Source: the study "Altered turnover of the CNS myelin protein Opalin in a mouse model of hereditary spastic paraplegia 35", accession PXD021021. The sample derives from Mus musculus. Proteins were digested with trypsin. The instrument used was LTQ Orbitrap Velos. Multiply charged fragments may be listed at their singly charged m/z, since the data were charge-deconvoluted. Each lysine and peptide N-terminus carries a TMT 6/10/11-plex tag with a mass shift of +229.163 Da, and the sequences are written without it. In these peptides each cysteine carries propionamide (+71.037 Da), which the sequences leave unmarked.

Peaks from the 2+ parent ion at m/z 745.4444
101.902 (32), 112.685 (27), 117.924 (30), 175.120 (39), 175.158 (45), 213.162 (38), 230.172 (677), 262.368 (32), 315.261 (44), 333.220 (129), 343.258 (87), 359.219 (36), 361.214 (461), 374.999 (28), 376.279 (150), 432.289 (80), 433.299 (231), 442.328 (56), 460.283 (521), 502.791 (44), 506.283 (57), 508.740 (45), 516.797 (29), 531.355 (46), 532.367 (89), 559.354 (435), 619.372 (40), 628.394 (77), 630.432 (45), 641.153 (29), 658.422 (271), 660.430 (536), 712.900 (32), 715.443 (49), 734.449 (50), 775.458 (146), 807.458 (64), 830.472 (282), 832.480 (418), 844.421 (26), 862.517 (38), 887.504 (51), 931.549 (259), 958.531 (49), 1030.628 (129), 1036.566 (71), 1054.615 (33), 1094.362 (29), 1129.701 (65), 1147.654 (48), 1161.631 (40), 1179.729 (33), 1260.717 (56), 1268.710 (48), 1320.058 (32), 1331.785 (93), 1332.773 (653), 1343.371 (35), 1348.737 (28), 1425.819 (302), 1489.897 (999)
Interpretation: MVVVGN[Deamidated]GAVGK, 99%
Modified residues: deamidation on N6 | Monoisotopic mass: 1488.8740 Da | Share of listed intensity explained: 69% | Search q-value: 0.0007 | Organism: Mus musculus | Observed mass: 1488.874 Da | Order not fixed by the main ion series: G7-A8
Assignments:
1489.897  parent
230.172  intact tag
660.430  y5
460.283  b2
361.214  b1
559.354  b3
832.480  y7
830.472  b6
658.422  b4
931.549  y8
433.299  y2
376.279  y1
775.458  y6
333.220  a1
1030.628  y9
532.367  y3
432.289  a2
958.531  b8
715.443  b5
531.355  a3